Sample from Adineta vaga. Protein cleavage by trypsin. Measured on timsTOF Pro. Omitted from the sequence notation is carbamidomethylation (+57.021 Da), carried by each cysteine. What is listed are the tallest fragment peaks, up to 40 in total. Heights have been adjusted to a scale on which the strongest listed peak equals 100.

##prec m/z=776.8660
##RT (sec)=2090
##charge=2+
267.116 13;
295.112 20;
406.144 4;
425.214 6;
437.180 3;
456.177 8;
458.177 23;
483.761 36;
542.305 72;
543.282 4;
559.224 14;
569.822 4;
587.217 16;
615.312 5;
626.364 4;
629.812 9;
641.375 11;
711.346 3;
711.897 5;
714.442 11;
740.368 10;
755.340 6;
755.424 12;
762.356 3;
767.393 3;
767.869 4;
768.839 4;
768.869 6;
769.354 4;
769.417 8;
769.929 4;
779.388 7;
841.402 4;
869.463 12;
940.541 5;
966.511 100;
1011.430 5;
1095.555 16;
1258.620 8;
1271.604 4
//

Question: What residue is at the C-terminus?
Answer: R = arginine.

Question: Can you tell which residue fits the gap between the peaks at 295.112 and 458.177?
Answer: The spacing of 163.065 matches tyrosine (Y), whose residue mass is 163.063.

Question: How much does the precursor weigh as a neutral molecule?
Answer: 1551.717 Da = 2 × (m/z − 1.00728).

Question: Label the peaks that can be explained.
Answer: 267.116 is a2+ | 295.112 is b2+ | 425.214 is internal-PNNV | 456.177 is internal-YYE | 458.177 is b3+ | 483.761 is y9++ | 542.305 is y5+ | 559.224 is a4+ | 587.217 is b4+ | 629.812 is y11++ | 641.375 is y6+ | 711.346 is y12++ | 755.424 is y7+ | 767.869 is prec-H2O++ | 869.463 is y8+ | 966.511 is y9+ | 1011.430 is b8+ | 1095.555 is y10+ | 1258.620 is y11+

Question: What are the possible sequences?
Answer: MYYEPNNVPAQAR
Match confidence: 0.99
Runners-up: nothing close

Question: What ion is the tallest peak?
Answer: m/z 966.511 = y9+; the last 9 residues (PNNVPAQAR), charge 1+.

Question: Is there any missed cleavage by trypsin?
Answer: None.